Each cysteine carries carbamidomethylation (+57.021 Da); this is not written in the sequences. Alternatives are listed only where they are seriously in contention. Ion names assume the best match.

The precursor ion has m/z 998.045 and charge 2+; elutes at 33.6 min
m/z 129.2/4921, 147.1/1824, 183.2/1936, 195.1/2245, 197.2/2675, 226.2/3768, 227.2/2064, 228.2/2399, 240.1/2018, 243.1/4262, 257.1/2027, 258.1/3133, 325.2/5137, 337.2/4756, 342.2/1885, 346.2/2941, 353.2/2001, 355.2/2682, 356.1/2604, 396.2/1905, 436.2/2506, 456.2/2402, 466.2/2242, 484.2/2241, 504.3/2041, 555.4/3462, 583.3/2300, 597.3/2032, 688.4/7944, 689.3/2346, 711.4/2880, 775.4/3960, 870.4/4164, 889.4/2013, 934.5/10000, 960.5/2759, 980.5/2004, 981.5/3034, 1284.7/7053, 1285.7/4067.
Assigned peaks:
y1: 147.1
y3: 346.2
y5: 504.3
y7: 688.4
y8: 775.4
y9: 889.4
y10: 960.5
y13: 1284.7
y18++: 934.5
b3: 355.2
b4: 484.2
b5: 583.3
b6: 711.4
y2-H2O: 257.1
y2-NH3: 258.1
y9-H2O++: 436.2
b3-H2O: 337.2
b4-H2O: 466.2
a4: 456.2
a5: 555.4
y7 isotope: 689.3
y13 isotope: 1285.7
Peptide: KLLEVQPQVANSPSSAAQK 0.99
Chemical formula: C86H147N25O29; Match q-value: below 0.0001; Taxon: Homo sapiens; Neutral mass: 1994.075 Da; Residues whose order the peaks leave open: P7-V9, P13-S14, S15-A16, A17-Q18

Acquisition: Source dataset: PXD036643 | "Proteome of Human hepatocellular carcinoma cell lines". The sample was taken from Homo sapiens. Experimental condition: run type: fraction series; strain: HCCLM3; material: cultured cells; health: hepatocellular carcinoma; medium: DMEM with 10% fetal bovine serum; extract: whole-cell lysate tryptic peptides, high-pH reversed-phase fractionated; fraction: 4. Enzymatic digestion was performed using trypsin. Fragmentation: HCD; instrument: Q Exactive HF. Fragments were measured at unit resolution, so match them within 0.5 m/z.